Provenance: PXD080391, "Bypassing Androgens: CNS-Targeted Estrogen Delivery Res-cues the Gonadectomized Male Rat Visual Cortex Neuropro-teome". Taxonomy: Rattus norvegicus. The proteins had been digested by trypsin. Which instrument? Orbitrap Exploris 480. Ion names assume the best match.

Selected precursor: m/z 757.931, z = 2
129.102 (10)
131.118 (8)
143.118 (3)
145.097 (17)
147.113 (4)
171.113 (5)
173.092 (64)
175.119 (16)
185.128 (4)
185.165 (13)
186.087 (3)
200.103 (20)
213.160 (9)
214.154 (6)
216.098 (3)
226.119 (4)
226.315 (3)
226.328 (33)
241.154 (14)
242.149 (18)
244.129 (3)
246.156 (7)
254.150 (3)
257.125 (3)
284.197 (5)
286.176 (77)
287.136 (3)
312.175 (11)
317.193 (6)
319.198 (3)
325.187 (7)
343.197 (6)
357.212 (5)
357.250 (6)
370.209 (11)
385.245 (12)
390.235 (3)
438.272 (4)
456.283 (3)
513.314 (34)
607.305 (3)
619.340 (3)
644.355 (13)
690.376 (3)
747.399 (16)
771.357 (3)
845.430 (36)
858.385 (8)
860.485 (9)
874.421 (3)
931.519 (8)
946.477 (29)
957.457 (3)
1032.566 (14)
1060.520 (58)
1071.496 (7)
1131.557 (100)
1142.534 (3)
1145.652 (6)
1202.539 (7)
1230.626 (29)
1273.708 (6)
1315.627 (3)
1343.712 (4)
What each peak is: 147.113 is y1, 319.198 is y3, 390.235 is y4, 619.340 is y6, 690.376 is y7, 747.399 is y8, 860.485 is y9, 931.519 is y10, 1032.566 is y11, 1145.652 is y12, 1273.708 is y13, 242.149 is b2, 370.209 is b3, 129.102 is y1-H2O, 214.154 is a2
Possible sequences: {"IQQLTALGATQATAK": "90%"}
Mods: none | Molecular formula: C65H115N19O22 | Calculated monoisotopic mass: 1513.8464 Da | Cleavages seen: 11 of 14 | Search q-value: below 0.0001 | Residues the ladder does not order: I1-Q2, T10-Q11, T13-A14